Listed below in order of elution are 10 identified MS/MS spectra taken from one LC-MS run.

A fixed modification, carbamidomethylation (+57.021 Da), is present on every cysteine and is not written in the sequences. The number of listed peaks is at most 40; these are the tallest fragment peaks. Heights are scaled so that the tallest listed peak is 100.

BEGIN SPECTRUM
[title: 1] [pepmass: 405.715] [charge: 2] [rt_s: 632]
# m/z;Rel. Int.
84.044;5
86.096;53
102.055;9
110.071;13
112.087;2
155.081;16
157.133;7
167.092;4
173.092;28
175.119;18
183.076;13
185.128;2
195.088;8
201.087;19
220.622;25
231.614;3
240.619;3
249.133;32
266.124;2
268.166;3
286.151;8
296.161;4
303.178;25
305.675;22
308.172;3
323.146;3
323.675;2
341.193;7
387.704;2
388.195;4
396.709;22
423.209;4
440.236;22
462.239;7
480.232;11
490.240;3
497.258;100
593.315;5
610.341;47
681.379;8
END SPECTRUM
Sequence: EALGHQR - 0.99
Chemical formula: C33H55N13O11 | Matched intensity: 89% | From protein: Dense granule protein GRA12 (GRA12, S8GHD8) | Order not shown by the fragments: none
Matched peaks: {"84.044": "imm. E-H2O", "86.096": "imm. L/I", "102.055": "a(1)+", "110.071": "imm. H", "112.087": "imm. R-NH3", "157.133": "AL-CO internal", "167.092": "GH-CO internal", "173.092": "a(2)+", "175.119": "y(1)+", "183.076": "b(2)-H2O+", "185.128": "AL internal", "195.088": "GH internal", "201.087": "b(2)+", "240.619": "y(4)-NH3++", "249.133": "y(4)++", "266.124": "HQ internal", "286.151": "y(2)-NH3+", "296.161": "b(3)-H2O+", "303.178": "y(2)+", "305.675": "y(5)++", "308.172": "LGH internal", "323.146": "GHQ internal", "341.193": "y(6)++", "396.709": "prec-H2O++", "423.209": "y(3)-NH3+", "440.236": "y(3)+", "480.232": "y(4)-NH3+", "490.240": "b(5)-H2O+", "497.258": "y(4)+", "593.315": "y(5)-NH3+", "610.341": "y(5)+", "681.379": "y(6)+"}

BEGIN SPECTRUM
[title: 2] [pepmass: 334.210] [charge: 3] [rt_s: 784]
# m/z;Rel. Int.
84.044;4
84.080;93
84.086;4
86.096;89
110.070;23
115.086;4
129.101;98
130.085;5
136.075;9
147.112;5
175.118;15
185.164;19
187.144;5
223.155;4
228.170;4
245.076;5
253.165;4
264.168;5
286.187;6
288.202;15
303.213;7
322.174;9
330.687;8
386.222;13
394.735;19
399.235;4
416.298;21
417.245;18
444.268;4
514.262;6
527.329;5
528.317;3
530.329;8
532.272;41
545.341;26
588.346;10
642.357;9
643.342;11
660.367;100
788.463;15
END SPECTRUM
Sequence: LVKDELRK - 0.99
Chemical formula: C44H81N13O13 | Matched intensity: 79% | From protein: Transcription factor E(Y)2 (TGME49_212860, S8GRG7) | Order not shown by the fragments: none
Matched peaks: {"84.044": "imm. E-H2O", "84.080": "imm. K-NH3", "86.096": "imm. L/I", "129.101": "y(1)-H2O+", "130.085": "y(1)-NH3+", "147.112": "y(1)+", "185.164": "a(2)+", "228.170": "VK internal", "245.076": "DE internal", "264.168": "y(4)-H2O++", "286.187": "y(2)-NH3+", "303.213": "y(2)+", "322.174": "y(5)-NH3++", "330.687": "y(5)++", "386.222": "y(6)-NH3++", "394.735": "y(6)++", "399.235": "ELR internal", "416.298": "y(3)+", "444.268": "y(7)++", "514.262": "DELR internal", "527.329": "y(4)-H2O+", "528.317": "y(4)-NH3+", "545.341": "y(4)+", "642.357": "y(5)-H2O+", "643.342": "y(5)-NH3+", "660.367": "y(5)+", "788.463": "y(6)+"}

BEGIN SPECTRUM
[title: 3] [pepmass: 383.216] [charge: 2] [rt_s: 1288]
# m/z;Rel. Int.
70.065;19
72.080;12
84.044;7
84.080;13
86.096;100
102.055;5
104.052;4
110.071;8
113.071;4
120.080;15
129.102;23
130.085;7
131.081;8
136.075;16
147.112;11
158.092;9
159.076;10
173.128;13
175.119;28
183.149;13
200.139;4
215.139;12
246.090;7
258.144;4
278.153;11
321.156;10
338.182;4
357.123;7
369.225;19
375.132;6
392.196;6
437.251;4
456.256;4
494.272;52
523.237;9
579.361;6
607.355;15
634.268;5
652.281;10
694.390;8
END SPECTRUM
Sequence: ASIGVYR - 0.99
Chemical formula: C34H56N10O10 | Matched intensity: 53% | From protein: Uncharacterized protein (TGME49_253140, S8F7L6) | Order not shown by the fragments: none
Matched peaks: {"72.080": "imm. V", "86.096": "imm. L/I", "131.081": "a(2)+", "136.075": "imm. Y", "158.092": "y(1)-NH3+", "159.076": "b(2)+", "175.119": "y(1)+", "258.144": "SIG internal", "321.156": "y(2)-NH3+", "338.182": "y(2)+", "437.251": "y(3)+", "494.272": "y(4)+", "607.355": "y(5)+", "694.390": "y(6)+"}

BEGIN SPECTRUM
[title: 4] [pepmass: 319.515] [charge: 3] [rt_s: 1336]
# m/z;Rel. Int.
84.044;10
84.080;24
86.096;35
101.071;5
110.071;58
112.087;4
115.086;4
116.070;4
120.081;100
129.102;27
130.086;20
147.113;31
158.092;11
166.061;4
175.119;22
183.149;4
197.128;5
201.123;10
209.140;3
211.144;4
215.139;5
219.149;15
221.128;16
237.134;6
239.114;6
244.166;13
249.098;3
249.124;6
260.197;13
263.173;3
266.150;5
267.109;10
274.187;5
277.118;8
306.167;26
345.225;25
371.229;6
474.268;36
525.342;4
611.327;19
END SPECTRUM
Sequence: VFVHEGLR - 0.99
Chemical formula: C44H69N13O11 | Matched intensity: 63% | From protein: Dynein heavy chain, cytoplasmic (TGME49_294550, S8FCG7) | Order not shown by the fragments: V1-V3, G6-L7
Matched peaks: {"84.044": "imm. E-H2O", "86.096": "imm. L/I", "110.071": "imm. H", "112.087": "imm. R-NH3", "120.081": "imm. F", "158.092": "y(1)-NH3+", "175.119": "y(1)+", "209.140": "VH-CO internal", "219.149": "a(2)+", "237.134": "VH internal", "239.114": "HE-CO internal", "249.098": "HE-H2O internal", "267.109": "HE internal", "306.167": "y(5)++", "345.225": "y(3)+", "474.268": "y(4)+", "611.327": "y(5)+"}

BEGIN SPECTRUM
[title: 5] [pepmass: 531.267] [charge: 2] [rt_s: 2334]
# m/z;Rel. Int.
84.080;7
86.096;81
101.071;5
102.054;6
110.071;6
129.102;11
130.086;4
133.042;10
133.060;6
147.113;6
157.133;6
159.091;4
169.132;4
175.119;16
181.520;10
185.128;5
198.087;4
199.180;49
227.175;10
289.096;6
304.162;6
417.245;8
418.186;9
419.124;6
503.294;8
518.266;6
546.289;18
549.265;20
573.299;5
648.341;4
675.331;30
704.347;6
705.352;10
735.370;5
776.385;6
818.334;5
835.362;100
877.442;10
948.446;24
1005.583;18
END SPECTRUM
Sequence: LLCEEIER - 0.99
Chemical formula: C44H76N12O16S | Matched intensity: 67% | From protein: Dynein heavy chain, cytoplasmic (TGME49_294550, S8FCG7) | Order not shown by the fragments: none
Matched peaks: {"86.096": "imm. L/I", "102.054": "imm. E", "133.042": "imm. C(cam)", "175.119": "y(1)+", "199.180": "a(2)+", "227.175": "b(2)+", "304.162": "y(2)+", "417.245": "y(3)+", "418.186": "y(6)++", "419.124": "CEE internal", "546.289": "y(4)+", "675.331": "y(5)+", "818.334": "y(6)-NH3+", "835.362": "y(6)+", "948.446": "y(7)+"}

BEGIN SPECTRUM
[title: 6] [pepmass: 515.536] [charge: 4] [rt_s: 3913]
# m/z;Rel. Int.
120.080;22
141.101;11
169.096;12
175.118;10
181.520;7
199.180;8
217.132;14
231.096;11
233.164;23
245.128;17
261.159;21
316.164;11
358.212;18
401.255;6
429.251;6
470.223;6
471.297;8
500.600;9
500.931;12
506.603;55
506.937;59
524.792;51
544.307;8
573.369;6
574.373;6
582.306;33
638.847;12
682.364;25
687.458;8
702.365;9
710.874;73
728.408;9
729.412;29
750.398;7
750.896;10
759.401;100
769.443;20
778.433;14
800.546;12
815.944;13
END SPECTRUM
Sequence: APFLLPGSLDNRPHLQQR - 0.99
Chemical formula: C92H147N29O25 | Matched intensity: 82% | From protein: AP2 domain transcription factor AP2VIII-2 (AP2VIII2, S8GJZ9) | Order not shown by the fragments: A1-P2, N11-R12, P13-Q17
Matched peaks: {"120.080": "imm. F", "141.101": "a(2)+", "169.096": "b(2)+", "175.118": "y(1)+", "217.132": "PF-CO internal", "233.164": "FL-CO internal", "245.128": "PF internal", "261.159": "FL internal", "316.164": "b(3)+", "358.212": "PFL internal", "401.255": "a(4)+", "429.251": "b(4)+", "470.223": "PGSLD internal", "471.297": "PFLL internal", "506.603": "y(13)+++", "506.937": "y(13)+++ M+1", "524.792": "y(8)++", "582.306": "y(9)++", "638.847": "y(10)++", "682.364": "y(11)++", "702.365": "y(12)-NH3++", "710.874": "y(12)++", "750.398": "y(13)-H2O++", "750.896": "y(13)-H2O++ M+1", "759.401": "y(13)++", "778.433": "y(6)+", "815.944": "y(14)++"}

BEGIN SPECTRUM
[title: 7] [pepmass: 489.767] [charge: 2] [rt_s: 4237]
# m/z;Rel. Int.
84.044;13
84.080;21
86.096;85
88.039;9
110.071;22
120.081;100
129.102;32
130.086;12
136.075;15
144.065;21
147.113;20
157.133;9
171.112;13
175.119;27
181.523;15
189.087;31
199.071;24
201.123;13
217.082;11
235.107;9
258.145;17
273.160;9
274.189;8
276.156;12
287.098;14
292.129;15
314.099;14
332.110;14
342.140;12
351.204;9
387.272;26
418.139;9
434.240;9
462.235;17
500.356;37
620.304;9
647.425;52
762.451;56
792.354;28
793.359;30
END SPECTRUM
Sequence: DTDFILVR - 0.99
Chemical formula: C44H71N11O14 | Matched intensity: 55% | From protein: Histone acetyltransferase TAF1/250 (TGME49_276180, S8FAV8) | Order not shown by the fragments: D1-T2
Matched peaks: {"86.096": "imm. L/I", "88.039": "a(1)+", "120.081": "imm. F", "175.119": "y(1)+", "189.087": "a(2)+", "199.071": "b(2)-H2O+", "217.082": "b(2)+", "274.189": "y(2)+", "314.099": "b(3)-H2O+", "332.110": "b(3)+", "387.272": "y(3)+", "500.356": "y(4)+", "647.425": "y(5)+", "762.451": "y(6)+"}

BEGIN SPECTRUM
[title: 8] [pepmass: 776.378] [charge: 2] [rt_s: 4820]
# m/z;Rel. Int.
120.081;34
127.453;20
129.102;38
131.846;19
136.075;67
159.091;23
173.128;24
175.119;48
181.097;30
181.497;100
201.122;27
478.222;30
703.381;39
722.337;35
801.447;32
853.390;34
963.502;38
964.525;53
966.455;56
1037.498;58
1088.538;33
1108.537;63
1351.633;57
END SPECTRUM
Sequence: ISDGAAALMLMSEDK - 0.90
Chemical formula: C64H110N16O24S2 | Matched intensity: 44% | From protein: Acetyl-CoA acetyltransferase (TGME49_301120, A0A125YTZ3) | Order not shown by the fragments: I1-S2, D3-A5, L10-M11, S12-K15
Matched peaks: {"129.102": "y(1)-H2O+", "173.128": "a(2)+", "201.122": "b(2)+", "478.222": "y(4)+", "722.337": "y(6)+", "853.390": "y(7)+", "966.455": "y(8)+", "1037.498": "y(9)+", "1108.537": "y(10)+", "1351.633": "y(13)+"}

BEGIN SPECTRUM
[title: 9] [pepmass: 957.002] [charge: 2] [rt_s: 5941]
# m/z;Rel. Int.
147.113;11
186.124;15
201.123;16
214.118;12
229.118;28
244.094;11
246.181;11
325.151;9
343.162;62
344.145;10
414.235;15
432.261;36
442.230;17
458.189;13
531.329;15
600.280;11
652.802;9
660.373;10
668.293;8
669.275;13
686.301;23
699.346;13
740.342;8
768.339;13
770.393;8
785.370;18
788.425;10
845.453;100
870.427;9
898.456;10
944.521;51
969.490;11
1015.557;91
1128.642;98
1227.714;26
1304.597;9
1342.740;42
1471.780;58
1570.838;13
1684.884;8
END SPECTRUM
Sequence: VENVEDVLAVGQEVWVK - 0.99
Chemical formula: C86H137N21O28 | Matched intensity: 93% | From protein: S1 RNA binding domain-containing protein (TGME49_211670, A0A125YJ44) | Order not shown by the fragments: V1-E2
Matched peaks: {"147.113": "y(1)+", "186.124": "NV-CO internal", "201.123": "a(2)+", "214.118": "NV internal", "229.118": "b(2)+", "244.094": "EN internal", "246.181": "y(2)+", "325.151": "b(3)-H2O+", "343.162": "b(3)+", "344.145": "VED internal", "414.235": "a(4)+", "432.261": "y(3)+", "442.230": "b(4)+", "458.189": "NVED internal", "531.329": "y(4)+", "660.373": "y(5)+", "668.293": "b(6)-H2O+", "669.275": "b(6)-NH3+", "686.301": "b(6)+", "768.339": "b(7)-NH3+", "785.370": "b(7)+", "788.425": "y(6)+", "845.453": "y(7)+", "898.456": "b(8)+", "944.521": "y(8)+", "969.490": "b(9)+", "1015.557": "y(9)+", "1128.642": "y(10)+", "1227.714": "y(11)+", "1342.740": "y(12)+", "1471.780": "y(13)+", "1570.838": "y(14)+", "1684.884": "y(15)+"}

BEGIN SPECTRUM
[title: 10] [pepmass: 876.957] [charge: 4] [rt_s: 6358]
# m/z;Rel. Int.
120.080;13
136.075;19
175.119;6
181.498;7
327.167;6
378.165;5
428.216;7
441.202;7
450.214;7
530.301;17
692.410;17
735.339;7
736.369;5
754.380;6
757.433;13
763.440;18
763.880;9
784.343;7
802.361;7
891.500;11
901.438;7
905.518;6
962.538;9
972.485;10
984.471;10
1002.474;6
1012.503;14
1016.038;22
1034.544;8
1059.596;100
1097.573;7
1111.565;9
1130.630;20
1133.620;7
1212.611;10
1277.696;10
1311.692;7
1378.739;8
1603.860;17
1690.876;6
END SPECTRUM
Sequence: VTPTADTTGASPLVYPSGVSPQTFAPAQAYAGILR - 0.90
Chemical formula: C158H246N40O50 | Matched intensity: 71% | From protein: Uncharacterized protein (TGME49_230340, S8GB40) | Order not shown by the fragments: V1-S11, P12-L13, P16-V19, P21-Q22, Y30-L34
Matched peaks: {"120.080": "imm. F", "136.075": "imm. Y", "175.119": "y(1)+", "327.167": "PQT internal", "428.216": "PSGVS internal", "530.301": "y(10)++", "692.410": "y(6)+", "763.440": "y(7)+", "891.500": "y(8)+", "962.538": "y(9)+", "984.471": "b(11)-H2O+", "1002.474": "b(11)+", "1016.038": "y(20)++", "1059.596": "y(10)+", "1097.573": "y(21)++", "1130.630": "y(11)+", "1212.611": "b(13)+", "1277.696": "y(12)+", "1311.692": "b(14)+", "1378.739": "y(13)+", "1603.860": "y(15)+", "1690.876": "y(16)+"}

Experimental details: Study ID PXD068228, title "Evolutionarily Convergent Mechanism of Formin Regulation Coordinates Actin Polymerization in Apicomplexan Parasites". Species sampled: Toxoplasma gondii ME49. Sample details: strain: ME49; extract: in-gel tryptic digest. Protein cleavage by trypsin. Spectra from Orbitrap Eclipse.